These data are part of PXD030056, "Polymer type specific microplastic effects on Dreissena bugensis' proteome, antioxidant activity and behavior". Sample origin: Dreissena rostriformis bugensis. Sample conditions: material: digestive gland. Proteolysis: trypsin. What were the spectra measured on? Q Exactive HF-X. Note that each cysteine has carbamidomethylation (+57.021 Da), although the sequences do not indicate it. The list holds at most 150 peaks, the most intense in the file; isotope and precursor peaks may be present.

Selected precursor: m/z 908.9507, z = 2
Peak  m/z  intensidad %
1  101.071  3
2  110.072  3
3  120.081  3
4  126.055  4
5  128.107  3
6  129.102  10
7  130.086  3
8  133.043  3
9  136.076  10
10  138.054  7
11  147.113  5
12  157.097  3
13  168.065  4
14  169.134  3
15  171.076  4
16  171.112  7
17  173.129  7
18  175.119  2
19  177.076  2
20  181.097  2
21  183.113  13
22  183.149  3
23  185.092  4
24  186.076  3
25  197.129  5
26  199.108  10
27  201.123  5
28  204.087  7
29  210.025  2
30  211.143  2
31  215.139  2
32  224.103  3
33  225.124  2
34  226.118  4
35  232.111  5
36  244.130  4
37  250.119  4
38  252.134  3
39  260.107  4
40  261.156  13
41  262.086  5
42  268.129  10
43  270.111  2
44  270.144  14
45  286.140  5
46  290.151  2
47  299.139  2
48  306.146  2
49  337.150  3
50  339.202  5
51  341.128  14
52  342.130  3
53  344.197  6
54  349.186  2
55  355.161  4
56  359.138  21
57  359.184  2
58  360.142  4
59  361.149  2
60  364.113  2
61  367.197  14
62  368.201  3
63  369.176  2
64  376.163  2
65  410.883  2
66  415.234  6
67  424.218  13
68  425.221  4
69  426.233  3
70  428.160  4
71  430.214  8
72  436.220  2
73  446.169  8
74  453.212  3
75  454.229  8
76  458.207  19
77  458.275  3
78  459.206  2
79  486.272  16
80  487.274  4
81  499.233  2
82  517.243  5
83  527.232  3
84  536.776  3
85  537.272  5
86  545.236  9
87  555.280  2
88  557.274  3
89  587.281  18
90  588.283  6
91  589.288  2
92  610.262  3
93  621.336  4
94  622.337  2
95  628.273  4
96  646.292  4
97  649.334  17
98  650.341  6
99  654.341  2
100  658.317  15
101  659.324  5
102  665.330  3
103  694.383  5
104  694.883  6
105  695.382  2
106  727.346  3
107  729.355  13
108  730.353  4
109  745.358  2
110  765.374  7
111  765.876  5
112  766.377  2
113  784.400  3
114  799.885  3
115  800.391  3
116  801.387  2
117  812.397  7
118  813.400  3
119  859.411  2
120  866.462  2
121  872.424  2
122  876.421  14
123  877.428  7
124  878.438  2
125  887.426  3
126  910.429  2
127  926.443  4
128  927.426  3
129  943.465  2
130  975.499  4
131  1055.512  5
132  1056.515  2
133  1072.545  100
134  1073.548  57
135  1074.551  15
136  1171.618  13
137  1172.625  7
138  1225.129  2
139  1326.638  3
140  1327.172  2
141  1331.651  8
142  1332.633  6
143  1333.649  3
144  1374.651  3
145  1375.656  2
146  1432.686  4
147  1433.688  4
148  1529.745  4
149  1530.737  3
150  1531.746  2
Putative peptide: VTSPTCVPVFAAYYNK
ID confidence: 0.99
Elemental formula: C84H125N19O24S | Calculated mass: 1815.8866 Da | Explained intensity: 74% | Bonds covered: 15 of 15 | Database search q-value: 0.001 | Observed mass: 1815.887 Da | Cleavage: one end was not made by the enzyme | Residues whose order the peaks leave open: none
Ion assignments: y1 147.113, y2 261.156, y3 424.218, y4 587.281, y5 658.317, y6 729.355, y7 876.421, y8 975.499, y9 1072.545, y9^2 536.776, y10 1171.618, y11 1331.651, y12 1432.686, y13 1529.745, y13^2 765.374, y15^2 859.411, b2 201.123, b6 646.292, b7 745.358, y1-18 129.102, y1-17 130.086, y2-17 244.130, y9-17 1055.512, y14-18^2 799.885, b2-18 183.113, b3-18 270.144, b4-18 367.197, b6-18 628.273, b7-18 727.346, a2 173.129, int(SP-28) 157.097, int(VP-28) 169.134, int(PT-28) 171.112, int(PT-18) 181.097, int(SP) 185.092, int(VP) 197.129, int(PT) 199.108, int(CV-28) 232.111, int(CV) 260.107, int(TC) 262.086, int(TSP-18) 268.129, int(TSP) 286.140, int(FAA) 290.151, int(AAY) 306.146, int(PTC-18) 341.128, int(PVF) 344.197, int(PTC) 359.138, int(PVFA) 415.234, int(SPTC) 446.169, int(FAAY) 453.212, int(PTCV) 458.207, int(PVFAA) 486.272, int(PVFAAY) 649.334, Imm-F 120.081, Imm-C(cam) 133.043, Imm-Y 136.076, int(PTC-18) iso1 342.130, int(PTC) iso1 360.142, b4-18 iso1 368.201, y3 iso1 425.221, int(PTCV) iso1 459.206, int(PVFAA) iso1 487.274, y4 iso1 588.283, y4 iso2 589.288, int(PVFAAY) iso1 650.341, y5 iso1 659.324, y6 iso1 730.353, y13^2 iso1 765.876, y13^2 iso2 766.377, y14-18^2 iso1 800.391, y7 iso1 877.428, y7 iso2 878.438, y9-17 iso1 1056.515, y9 iso1 1073.548, y9 iso2 1074.551, y10 iso1 1172.625, y12 iso1 1433.688, y13 iso1 1530.737, y13 iso2 1531.746